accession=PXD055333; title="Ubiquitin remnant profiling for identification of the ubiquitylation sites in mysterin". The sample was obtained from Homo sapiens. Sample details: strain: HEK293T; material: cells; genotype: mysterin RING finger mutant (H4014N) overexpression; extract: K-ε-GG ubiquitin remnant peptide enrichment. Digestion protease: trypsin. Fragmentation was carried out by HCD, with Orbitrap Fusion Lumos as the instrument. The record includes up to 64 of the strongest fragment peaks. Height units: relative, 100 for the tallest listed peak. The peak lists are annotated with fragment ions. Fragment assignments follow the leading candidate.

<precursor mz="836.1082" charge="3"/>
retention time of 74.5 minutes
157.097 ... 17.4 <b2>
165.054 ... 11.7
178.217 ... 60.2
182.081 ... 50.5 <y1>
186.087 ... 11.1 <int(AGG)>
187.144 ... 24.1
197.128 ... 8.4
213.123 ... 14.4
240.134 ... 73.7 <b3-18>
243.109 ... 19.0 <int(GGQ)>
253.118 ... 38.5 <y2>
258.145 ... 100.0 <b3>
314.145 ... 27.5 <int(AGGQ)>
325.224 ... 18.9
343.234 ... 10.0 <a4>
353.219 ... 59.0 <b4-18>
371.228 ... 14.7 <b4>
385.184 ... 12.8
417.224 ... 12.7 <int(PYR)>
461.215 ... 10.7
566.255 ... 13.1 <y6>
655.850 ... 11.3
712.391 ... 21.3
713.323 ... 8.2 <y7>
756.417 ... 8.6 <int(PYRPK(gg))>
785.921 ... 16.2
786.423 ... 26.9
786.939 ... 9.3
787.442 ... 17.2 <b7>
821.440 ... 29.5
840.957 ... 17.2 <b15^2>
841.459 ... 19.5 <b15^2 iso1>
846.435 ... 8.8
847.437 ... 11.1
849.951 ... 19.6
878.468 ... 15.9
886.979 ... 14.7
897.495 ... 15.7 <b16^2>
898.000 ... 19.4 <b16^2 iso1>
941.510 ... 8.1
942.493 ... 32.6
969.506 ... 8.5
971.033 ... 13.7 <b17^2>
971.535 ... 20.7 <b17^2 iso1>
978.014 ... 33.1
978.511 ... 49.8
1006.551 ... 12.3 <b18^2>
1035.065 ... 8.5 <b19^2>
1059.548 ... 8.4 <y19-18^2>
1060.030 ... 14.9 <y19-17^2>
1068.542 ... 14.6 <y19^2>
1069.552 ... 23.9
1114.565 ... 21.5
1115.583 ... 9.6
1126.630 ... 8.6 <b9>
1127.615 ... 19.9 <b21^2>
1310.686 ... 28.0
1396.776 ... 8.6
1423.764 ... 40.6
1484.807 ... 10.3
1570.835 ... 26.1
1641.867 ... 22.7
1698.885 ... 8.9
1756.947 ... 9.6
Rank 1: GVTIPYRPK(gg)PSSSPVIFAGGQAY (0.99)
Modified residues: a diglycine remnant of ubiquitin on K9
Molecular formula: C115H176N30O33
Calculated mass: 2505.3016 Da
Error: +0.5 ppm
Cleavages seen: 12 of 22
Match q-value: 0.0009
Observed mass: 2505.303 Da
Specificity: one end was not made by the enzyme